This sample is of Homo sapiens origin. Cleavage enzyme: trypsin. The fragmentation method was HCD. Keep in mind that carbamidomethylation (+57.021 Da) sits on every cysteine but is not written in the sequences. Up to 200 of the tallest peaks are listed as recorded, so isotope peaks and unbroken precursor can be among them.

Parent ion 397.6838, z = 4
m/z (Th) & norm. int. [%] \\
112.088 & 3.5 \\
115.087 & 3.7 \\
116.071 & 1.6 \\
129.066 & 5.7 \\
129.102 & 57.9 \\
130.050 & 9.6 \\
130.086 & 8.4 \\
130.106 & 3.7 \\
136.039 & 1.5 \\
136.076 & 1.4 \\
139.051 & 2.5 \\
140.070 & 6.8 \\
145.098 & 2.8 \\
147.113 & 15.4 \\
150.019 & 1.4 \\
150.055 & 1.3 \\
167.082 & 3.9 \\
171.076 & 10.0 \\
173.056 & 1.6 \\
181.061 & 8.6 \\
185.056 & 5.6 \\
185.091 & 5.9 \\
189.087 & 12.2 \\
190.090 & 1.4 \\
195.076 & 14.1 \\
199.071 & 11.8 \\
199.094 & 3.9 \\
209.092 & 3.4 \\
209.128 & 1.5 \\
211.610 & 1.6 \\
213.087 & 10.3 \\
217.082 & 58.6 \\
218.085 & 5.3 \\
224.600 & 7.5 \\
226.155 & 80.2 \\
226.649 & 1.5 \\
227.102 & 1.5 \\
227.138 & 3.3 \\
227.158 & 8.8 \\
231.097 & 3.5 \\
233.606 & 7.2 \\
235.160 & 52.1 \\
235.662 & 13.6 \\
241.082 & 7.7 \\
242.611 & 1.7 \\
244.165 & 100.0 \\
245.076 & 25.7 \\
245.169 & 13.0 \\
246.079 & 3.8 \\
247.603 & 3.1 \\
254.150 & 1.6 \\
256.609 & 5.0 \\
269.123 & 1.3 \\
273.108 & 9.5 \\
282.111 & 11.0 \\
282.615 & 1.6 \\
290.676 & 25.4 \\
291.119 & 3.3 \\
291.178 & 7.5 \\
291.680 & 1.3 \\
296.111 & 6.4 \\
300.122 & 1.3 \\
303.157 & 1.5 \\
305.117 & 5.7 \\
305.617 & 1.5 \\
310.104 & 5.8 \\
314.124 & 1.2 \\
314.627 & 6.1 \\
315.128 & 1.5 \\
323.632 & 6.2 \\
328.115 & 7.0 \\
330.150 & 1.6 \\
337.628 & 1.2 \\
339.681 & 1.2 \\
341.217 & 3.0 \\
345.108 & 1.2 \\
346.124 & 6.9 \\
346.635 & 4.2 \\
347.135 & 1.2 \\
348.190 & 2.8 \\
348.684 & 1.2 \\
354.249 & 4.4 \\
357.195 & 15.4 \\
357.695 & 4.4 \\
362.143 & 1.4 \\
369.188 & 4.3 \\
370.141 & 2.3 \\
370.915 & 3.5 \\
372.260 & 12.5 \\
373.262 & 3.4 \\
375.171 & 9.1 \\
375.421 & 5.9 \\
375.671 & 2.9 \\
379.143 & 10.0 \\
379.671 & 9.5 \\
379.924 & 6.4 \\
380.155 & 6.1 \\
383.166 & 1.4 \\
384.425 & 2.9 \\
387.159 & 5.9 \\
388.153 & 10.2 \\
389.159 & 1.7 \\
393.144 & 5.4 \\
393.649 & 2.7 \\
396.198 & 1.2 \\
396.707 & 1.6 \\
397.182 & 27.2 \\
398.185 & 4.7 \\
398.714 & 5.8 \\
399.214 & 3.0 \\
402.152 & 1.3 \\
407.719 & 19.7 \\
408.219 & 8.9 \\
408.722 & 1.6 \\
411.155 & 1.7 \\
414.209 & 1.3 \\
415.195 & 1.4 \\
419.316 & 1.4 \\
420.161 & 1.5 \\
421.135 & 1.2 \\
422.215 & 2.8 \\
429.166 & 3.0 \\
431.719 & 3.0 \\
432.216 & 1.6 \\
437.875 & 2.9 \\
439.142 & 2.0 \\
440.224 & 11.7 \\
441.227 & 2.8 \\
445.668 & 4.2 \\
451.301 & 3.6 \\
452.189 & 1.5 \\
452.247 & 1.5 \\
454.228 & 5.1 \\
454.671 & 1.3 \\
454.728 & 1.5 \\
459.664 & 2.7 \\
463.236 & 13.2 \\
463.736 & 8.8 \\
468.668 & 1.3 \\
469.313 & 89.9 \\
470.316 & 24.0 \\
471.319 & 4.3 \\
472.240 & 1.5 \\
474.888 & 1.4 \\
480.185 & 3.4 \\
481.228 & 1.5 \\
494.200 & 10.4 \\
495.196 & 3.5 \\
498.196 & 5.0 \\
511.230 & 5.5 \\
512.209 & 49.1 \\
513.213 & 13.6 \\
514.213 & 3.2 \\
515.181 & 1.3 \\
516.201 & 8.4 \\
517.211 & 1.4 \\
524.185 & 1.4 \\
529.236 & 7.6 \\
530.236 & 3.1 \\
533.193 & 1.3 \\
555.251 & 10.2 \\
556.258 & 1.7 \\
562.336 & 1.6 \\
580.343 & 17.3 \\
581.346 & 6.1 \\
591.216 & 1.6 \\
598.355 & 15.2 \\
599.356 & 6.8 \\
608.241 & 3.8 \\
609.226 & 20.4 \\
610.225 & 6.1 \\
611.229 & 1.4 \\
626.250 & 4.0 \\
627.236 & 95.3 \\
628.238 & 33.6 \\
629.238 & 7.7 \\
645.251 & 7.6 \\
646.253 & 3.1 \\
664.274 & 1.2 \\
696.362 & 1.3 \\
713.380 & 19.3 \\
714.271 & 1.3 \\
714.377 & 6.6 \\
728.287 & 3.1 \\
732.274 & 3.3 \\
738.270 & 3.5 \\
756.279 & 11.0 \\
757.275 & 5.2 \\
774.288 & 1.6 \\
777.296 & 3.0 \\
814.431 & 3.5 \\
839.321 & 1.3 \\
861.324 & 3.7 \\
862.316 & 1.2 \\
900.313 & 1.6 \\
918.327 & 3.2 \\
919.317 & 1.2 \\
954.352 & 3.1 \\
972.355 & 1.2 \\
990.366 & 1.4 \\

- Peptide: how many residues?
  It has 13 residues.

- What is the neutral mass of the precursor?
  From (m/z − 1.00728) × 4 we get 1586.706 Da.

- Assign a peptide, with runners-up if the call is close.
  EERDDETDEPKPK
Probability correct: 0.99

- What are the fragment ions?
  112.088 (imm R-NH3) | 129.102 (y1-H2O) | 130.086 (y1-NH3) | 130.106 (y1-H2O isotope) | 147.113 (y1) | 189.087 (int(TD-CO)) | 190.090 (int(TD-CO) isotope) | 199.071 (int(TD-H2O)) | 199.094 (b3-H2O 2+) | 209.092 (int(EP-H2O)) | 217.082 (int(TD)) | 218.085 (int(TD) isotope) | 226.155 (y2-H2O) | 226.649 (y4-NH3 2+) | 227.102 (int(EP)) | 227.138 (y2-NH3) | 231.097 (a2) | 235.160 (y4 2+) | 235.662 (y4 2+ isotope) | 241.082 (b2-H2O) | 244.165 (y2) | 245.076 (int(DE)) | 245.169 (y2 isotope) | 246.079 (int(DE) isotope) | 256.609 (b4-H2O 2+) | 290.676 (y5-H2O 2+) | 291.178 (y5-H2O 2+ isotope) | 291.680 (y5-H2O 2+ 2nd isotope) | 314.124 (b5-H2O 2+) | 328.115 (int(DET-H2O)) | 346.124 (int(DET)) | 348.190 (y6-H2O 2+) | 348.684 (y6-NH3 2+) | 354.249 (y3-H2O) | 357.195 (y6 2+) | 357.695 (y6 2+ isotope) | 372.260 (y3) | 373.262 (y3 isotope) | 387.159 (int(RDD)) | 407.719 (y7 2+) | 408.219 (y7 2+ isotope) | 408.722 (y7 2+ 2nd isotope) | 415.195 (b3) | 429.166 (b7-H2O 2+) | 451.301 (y4-H2O) | 452.247 (int(EPKP)) | 463.236 (y8-H2O 2+) | 463.736 (y8-H2O 2+ isotope) | 469.313 (y4) | 470.316 (y4 isotope) | 471.319 (y4 2nd isotope) | 472.240 (y8 2+) | 512.209 (b4-H2O) | 513.213 (b4-H2O isotope) | 514.213 (b4-H2O 2nd isotope) | 516.201 (int(ERDD)) | 580.343 (y5-H2O) | 581.346 (y5-H2O isotope) | 598.355 (y5) | 599.356 (y5 isotope) | 627.236 (b5-H2O) | 628.238 (b5-H2O isotope) | 629.238 (b5-H2O 2nd isotope) | 645.251 (b5) | 646.253 (b5 isotope) | 696.362 (y6-NH3) | 713.380 (y6) | 714.377 (y6 isotope) | 756.279 (b6-H2O) | 774.288 (b6) | 814.431 (y7) | 972.355 (b8-H2O) | 990.366 (b8)